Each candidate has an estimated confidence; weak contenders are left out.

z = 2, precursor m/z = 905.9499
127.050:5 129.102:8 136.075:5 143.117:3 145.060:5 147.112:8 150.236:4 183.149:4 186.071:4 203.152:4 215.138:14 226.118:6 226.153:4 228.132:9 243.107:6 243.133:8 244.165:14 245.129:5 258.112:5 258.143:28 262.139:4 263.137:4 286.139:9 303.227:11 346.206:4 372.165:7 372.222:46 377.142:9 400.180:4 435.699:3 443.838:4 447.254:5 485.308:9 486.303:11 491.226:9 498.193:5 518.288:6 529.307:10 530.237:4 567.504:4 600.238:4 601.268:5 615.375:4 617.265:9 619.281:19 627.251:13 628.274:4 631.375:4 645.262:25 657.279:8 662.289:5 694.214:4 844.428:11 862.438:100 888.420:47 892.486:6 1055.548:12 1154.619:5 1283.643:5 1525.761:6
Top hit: (+57.02)-DINQEVYNFLATAGAK
Conf.: tentative
Alternative assignments: D(+57.02)INQEVYNFLATAGAK (doubtful)
These differ only in where the modification sits.
Observed mass: 1809.885 Da
Marked peaks, assuming the first: 147.112 y1 +K | 346.206 y4 +AGA | 447.254 y5 +T | 518.288 y6 +A | 631.375 y7 +L | 892.486 y9 +NF | 1055.548 y10 +Y | 1154.619 y11 +V | 1283.643 y12 +E | 1525.761 y14 +NQ | 286.139 b2 +(+57.02)-DI | 400.180 b3 +N | 657.279 b5 +QE | 129.102 y1-H2O | 145.060 a1 | 258.143 a2 | 136.075 imm(Y)

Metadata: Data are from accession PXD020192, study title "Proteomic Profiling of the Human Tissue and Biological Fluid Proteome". Species: Homo sapiens. The digesting enzyme was trypsin. The instrument in this experiment was Q Exactive HF; ions were fragmented by HCD.